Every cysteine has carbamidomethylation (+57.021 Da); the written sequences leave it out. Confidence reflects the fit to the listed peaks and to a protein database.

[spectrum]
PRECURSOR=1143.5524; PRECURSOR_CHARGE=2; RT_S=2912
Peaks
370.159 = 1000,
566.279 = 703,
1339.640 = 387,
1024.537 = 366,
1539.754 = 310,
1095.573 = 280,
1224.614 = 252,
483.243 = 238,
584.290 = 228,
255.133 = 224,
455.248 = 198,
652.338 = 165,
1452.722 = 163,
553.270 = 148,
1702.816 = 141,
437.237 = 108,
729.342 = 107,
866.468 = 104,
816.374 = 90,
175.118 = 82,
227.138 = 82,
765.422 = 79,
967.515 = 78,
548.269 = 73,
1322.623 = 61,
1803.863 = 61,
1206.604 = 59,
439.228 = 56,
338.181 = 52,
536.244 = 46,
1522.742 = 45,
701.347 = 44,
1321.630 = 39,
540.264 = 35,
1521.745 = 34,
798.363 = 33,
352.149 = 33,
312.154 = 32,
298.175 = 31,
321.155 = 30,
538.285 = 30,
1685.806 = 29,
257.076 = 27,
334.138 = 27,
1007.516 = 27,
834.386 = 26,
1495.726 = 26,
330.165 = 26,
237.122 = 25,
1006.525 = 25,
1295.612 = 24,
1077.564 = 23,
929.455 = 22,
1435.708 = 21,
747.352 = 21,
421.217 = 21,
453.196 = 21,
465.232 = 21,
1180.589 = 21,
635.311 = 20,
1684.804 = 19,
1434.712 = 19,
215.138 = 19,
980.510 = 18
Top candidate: [+26.0157]-IDDLTYSIDEAGTTIVNTYR
Conf.: 80%
Lower-ranked matches: -
Precursor neutral mass: 2285.090 Da
Explained peaks:
175.118 → y1
215.138 → internal-LT
227.138 → a2
237.122 → b2-H2O
255.133 → b2
312.154 → internal-DLT-H2O
321.155 → y2-NH3
330.165 → internal-DLT
338.181 → y2
352.149 → b3-H2O
370.159 → b3
421.217 → y3-H2O
439.228 → y3
455.248 → a4
465.232 → b4-H2O
483.243 → b4
536.244 → y4-NH3
553.270 → y4
566.279 → b5-H2O
584.290 → b5
635.311 → y5-NH3
652.338 → y5
729.342 → b6-H2O
747.352 → b6
765.422 → y6
816.374 → b7-H2O
834.386 → b7
866.468 → y7
929.455 → b8-H2O
967.515 → y8
1006.525 → y9-H2O
1007.516 → y9-NH3
1024.537 → y9
1077.564 → y10-H2O
1095.573 → y10
1206.604 → y11-H2O
1224.614 → y11
1321.630 → y12-H2O
1322.623 → y12-NH3
1339.640 → y12
1434.712 → y13-H2O
1435.708 → y13-NH3
1452.722 → y13
1521.745 → y14-H2O
1522.742 → y14-NH3
1539.754 → y14
1684.804 → y15-H2O
1685.806 → y15-NH3
1702.816 → y15
1803.863 → y16

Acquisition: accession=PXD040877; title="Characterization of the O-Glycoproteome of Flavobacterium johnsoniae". The sample originates from Flavobacterium johnsoniae UW101. Conditions of this sample: strain: UW101; material: soluble fraction; extract: SDS-PAGE gel bands, trypsin digest. Digestion: trypsin. The spectra were recorded on Orbitrap Fusion Lumos.